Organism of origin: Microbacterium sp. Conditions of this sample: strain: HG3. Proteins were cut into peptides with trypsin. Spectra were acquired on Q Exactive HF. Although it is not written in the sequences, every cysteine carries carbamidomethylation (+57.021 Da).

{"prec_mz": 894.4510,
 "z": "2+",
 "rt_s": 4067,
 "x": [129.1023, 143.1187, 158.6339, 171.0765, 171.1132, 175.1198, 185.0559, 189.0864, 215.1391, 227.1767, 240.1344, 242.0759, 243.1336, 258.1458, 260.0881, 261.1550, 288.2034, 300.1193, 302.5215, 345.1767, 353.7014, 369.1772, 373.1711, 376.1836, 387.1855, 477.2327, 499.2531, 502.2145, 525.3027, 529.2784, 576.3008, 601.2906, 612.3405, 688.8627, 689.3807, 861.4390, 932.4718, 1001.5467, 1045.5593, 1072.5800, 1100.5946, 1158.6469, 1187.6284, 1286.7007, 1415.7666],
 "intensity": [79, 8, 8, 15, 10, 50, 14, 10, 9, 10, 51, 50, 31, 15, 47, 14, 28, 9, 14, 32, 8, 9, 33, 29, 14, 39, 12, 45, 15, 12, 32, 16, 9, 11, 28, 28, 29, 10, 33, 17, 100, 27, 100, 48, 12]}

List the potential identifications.
1) DSGLEVSPSQVIVTN[Deamidated]GGK	99%

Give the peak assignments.
261.16 -> y3, 376.18 -> y4, 477.23 -> y5, 576.30 -> y6, 689.38 -> y7, 1100.59 -> y11, 1187.63 -> y12, 1286.70 -> y13, 260.09 -> b3, 373.17 -> b4, 502.21 -> b5, 601.29 -> b6, 129.10 -> y1-H2O, 185.06 -> b2-H2O, 242.08 -> b3-H2O, 345.18 -> a4, 143.12 -> internal GL-CO, 171.11 -> internal GL, 215.14 -> internal LE-CO, 240.13 -> internal SGL-H2O, 243.13 -> internal LE, 258.15 -> internal SGL, 387.19 -> internal SGLE, 525.30 -> internal PSQVI